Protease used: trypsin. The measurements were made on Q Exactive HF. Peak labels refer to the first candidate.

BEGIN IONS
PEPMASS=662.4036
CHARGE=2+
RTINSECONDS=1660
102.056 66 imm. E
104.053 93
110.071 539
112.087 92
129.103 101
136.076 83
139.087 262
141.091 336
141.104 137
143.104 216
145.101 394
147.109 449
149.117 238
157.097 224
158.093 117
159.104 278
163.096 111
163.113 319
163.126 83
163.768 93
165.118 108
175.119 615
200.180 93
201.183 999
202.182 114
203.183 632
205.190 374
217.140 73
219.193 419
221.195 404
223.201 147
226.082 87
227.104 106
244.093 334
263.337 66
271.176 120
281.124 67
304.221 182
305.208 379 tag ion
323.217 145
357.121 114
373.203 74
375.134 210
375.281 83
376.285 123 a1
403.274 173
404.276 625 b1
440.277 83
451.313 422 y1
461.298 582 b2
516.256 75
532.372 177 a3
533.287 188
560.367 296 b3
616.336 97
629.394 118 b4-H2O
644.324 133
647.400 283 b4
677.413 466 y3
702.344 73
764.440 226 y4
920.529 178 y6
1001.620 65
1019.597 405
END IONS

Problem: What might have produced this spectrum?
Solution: (+304.21)-VGVSPEK(+304.21)
Assignment confidence: highly likely, 95%